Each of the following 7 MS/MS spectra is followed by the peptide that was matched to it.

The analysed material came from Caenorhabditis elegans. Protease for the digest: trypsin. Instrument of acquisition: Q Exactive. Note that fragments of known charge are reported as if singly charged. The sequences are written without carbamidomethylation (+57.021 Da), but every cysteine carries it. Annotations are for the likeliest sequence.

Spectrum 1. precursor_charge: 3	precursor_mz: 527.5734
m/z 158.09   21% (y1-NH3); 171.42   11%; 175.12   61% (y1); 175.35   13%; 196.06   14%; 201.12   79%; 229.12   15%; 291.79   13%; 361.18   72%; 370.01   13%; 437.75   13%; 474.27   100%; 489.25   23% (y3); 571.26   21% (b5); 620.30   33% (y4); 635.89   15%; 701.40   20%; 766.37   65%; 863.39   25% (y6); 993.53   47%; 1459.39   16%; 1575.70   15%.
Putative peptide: GHYNVFDQMQWR, 0.90
Mods: none
Cleavages seen: 5 of 11
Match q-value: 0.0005
Source protein: NOT2/NOT3/NOT5 C-terminal domain-containing protein (ntl-2, Q10923)

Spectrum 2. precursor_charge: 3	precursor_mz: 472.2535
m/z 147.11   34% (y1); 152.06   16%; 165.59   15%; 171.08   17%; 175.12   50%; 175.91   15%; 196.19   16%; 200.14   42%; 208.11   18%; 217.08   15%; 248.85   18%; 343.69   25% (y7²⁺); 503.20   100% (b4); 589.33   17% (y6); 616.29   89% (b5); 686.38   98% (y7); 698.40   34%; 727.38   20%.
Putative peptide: RACDLIPGLQGSK, 0.90
Mods: only the fixed ones
Cleavages seen: 5 of 12
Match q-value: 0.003
Source protein: Dimethylglycine dehydrogenase, mitochondrial (CELE_Y37E3.17, A0A486WWC6)

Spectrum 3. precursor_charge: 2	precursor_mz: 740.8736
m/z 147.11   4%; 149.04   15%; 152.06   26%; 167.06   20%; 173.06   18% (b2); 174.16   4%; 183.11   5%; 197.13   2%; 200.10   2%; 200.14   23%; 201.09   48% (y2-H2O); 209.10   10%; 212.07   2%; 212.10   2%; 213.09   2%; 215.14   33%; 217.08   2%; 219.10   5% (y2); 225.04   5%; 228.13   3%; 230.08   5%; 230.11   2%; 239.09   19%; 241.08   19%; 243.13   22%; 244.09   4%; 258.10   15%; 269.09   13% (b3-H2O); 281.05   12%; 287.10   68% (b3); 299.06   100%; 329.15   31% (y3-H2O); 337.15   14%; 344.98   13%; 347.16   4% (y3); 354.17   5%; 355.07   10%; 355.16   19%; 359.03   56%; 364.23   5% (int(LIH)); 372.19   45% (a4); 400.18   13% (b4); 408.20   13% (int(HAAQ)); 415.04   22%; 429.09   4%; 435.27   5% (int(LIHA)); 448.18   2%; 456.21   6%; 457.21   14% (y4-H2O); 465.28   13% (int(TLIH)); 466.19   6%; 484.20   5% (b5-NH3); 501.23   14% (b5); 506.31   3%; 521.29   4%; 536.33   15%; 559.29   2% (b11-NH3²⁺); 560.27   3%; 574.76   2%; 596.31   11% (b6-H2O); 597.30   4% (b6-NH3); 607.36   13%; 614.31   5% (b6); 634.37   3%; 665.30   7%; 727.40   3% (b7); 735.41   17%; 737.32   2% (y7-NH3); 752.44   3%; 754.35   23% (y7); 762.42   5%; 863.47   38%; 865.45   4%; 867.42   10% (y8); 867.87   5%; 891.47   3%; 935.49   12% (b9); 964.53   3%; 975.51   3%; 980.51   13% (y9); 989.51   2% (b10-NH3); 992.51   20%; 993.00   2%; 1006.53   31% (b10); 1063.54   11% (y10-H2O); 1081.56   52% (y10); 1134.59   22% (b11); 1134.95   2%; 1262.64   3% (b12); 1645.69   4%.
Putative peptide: GDNITLIHAAQQEA, 0.99
Mods: none
Cleavages seen: 10 of 13
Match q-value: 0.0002
Source protein: Probable small nuclear ribonucleoprotein E (snr-6, Q9XTU6)

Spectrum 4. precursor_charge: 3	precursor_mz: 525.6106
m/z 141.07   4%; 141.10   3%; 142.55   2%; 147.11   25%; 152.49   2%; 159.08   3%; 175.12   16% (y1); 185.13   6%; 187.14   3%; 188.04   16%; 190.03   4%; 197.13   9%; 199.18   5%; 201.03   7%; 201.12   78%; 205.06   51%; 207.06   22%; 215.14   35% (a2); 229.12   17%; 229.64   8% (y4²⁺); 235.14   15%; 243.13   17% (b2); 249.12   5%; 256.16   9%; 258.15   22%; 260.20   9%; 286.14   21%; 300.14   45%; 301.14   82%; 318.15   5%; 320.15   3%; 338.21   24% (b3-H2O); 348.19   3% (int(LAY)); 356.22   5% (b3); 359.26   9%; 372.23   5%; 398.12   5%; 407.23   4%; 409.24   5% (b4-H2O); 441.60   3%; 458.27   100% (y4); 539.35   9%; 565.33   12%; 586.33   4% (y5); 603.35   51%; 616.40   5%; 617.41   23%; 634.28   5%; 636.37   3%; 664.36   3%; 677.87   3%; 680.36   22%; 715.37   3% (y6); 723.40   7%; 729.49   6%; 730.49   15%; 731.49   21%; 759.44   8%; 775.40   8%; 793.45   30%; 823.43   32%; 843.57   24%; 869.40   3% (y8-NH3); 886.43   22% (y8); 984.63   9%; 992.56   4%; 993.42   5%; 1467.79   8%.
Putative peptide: EILAYVGNEQPSVR, 0.99
Mods: none
Cleavages seen: 7 of 13
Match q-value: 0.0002
Source protein: TOG domain-containing protein (gcn-1, B3CJ34)

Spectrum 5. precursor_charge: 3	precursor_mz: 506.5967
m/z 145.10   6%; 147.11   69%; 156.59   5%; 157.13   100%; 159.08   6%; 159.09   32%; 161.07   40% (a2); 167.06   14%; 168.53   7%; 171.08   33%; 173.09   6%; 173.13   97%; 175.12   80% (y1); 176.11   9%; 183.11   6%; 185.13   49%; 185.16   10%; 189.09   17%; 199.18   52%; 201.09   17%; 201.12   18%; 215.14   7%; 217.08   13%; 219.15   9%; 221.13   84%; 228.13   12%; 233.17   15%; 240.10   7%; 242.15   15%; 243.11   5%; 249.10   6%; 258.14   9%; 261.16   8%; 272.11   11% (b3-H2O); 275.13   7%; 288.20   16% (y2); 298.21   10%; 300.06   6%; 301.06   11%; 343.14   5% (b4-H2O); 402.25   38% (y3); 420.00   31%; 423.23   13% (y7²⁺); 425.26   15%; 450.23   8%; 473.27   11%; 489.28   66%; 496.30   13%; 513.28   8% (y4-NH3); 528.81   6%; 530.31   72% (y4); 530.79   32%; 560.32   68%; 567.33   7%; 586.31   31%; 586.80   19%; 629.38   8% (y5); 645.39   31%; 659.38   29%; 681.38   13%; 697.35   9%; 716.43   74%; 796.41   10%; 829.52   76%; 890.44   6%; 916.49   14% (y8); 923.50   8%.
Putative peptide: GMTALQADTVQNLR, 0.99
Mods: none
Cleavages seen: 7 of 13
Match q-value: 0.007
Source protein: Defective in cullin neddylation protein 1 (dcn-1, Q9U3C8)

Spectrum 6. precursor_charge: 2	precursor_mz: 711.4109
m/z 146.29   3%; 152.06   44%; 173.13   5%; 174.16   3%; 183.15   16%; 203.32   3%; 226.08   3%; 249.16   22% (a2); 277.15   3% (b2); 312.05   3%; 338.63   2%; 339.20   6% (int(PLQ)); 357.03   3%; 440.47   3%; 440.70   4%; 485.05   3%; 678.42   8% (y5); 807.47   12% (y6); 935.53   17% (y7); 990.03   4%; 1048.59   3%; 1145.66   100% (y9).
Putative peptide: LYPLQEVYIRK, 0.90
Mods: none
Cleavages seen: 4 of 10
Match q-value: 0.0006
Source protein: Small ribosomal subunit protein eS1 (rps-3A, P48154)

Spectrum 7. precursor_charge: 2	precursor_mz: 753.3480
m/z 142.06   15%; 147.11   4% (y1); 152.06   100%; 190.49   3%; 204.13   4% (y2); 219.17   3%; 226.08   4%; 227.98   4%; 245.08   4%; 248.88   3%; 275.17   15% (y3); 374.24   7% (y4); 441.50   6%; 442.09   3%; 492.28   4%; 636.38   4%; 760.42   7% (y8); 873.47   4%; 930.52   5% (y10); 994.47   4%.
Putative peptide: GDDQCGIESAVVAGK, 0.90
Mods: only the fixed ones
Cleavages seen: 6 of 14
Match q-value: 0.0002
Source protein: Gut-specific cysteine proteinase (cpr-1, P25807)